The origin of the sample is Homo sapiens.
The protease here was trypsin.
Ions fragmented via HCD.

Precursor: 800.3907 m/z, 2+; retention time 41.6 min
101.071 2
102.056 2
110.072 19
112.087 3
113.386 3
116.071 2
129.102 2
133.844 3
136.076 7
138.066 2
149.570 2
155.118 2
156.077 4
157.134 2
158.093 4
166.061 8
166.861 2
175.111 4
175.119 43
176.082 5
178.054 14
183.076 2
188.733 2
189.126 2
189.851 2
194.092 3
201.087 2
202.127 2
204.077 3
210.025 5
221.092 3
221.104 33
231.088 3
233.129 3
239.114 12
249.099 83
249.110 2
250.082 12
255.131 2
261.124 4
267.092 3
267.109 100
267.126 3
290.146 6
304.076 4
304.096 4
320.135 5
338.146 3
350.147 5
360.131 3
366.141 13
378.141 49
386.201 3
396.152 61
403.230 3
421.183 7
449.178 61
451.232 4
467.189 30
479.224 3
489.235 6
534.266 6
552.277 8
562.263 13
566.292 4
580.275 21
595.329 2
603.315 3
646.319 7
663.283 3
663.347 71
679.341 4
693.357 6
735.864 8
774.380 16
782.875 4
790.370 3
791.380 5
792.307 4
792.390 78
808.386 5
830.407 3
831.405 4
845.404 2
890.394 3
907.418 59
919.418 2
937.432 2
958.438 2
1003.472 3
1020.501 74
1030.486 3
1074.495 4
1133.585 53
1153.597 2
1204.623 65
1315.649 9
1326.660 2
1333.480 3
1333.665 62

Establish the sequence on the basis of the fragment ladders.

Precursor neutral mass is 1598.767 Da (m/z 800.3907, charge state 2+).

The y series goes from the C-terminus, and its starting value is water plus a proton (19.018):
y1 175.119: +156.101 = R
y2 290.146: +115.027 = D
y3 403.230: +113.084 = L/I
y4 566.292: +163.062 = Y
y5 663.347: +97.055 = P
y6 792.390: +129.043 = E
y7 907.418: +115.028 = D
y8 1020.501: +113.083 = L/I
y9 1133.585: +113.084 = L/I
y10 1204.623: +71.038 = A
y11 1333.665: +129.042 = a gap consistent with E
What is left from the last y ion to MH+: 266.11 = a gap that fits E + H (order open)

From the N-terminus, the b series, with one proton (1.007) as its origin:
b2 267.109: +266.102 = a gap that fits E + H (order open)
b3 396.152: +129.043 = a gap consistent with E
b4 467.189: +71.037 = A
b5 580.275: +113.086 = L/I
b6 693.357: +113.082 = L/I
b7 808.386: +115.029 = D
b8 937.432: +129.046 = E

Putting the steps together: [266.102 Da][129.043 Da]ALLDEPYLDR. This is not a full sequence. Any L could be I.

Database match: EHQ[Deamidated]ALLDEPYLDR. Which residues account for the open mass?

266.102 Da is EH, whose residues add up to 266.102.
129.043 Da is Q[Deamidated], whose residues add up to 129.043.
Peptide mass: 1598.758 Da (calculated).

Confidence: 99%
Labelled peaks:
| m/z | ion |
|---|---|
| 267.109 | b2 |
| 249.099 | b2-18 |
| 792.390 | y6 |
| 1020.501 | y8 |
| 663.347 | y5 |
| 1204.623 | y10 |
| 1333.665 | y11 |
| 396.152 | b3 |
| 449.178 | b4-18 |
| 907.418 | y7 |
| 1133.585 | y9 |
| 378.141 | b3-18 |
| 175.119 | y1 |
| 467.189 | b4 |
| 580.275 | b5 |
| 110.072 | immonium H |
| 774.380 | y6-18 |
| 562.263 | b5-18 |
| 239.114 | a2 |
| 1315.649 | y11-18 |
| 552.277 | a5 |
| 735.864 | y12^2+ |
| 136.076 | immonium Y |
| 646.319 | y5-17 |
| 693.357 | b6 |
| 489.235 | internal PYLD |
| 290.146 | y2 |
| 808.386 | b7 |
| 791.380 | parent-18^2+ |
| 261.124 | internal PY |
| 566.292 | y4 |
| 451.232 | internal HQ[Deamidated]AL |
| 158.093 | y1-17 |
| 338.146 | internal HQ[Deamidated]A |
| 790.370 | b7-18 |
| 233.129 | internal PY-28 |
| 403.230 | y3 |
| 1003.472 | y8-17 |
| 112.087 | immonium R-17 |
| 386.201 | y3-17 |
| 890.394 | y7-17 |
| 937.432 | b8 |
| 201.087 | internal Q[Deamidated]A |
| 919.418 | b8-18 |
| 102.056 | a1 |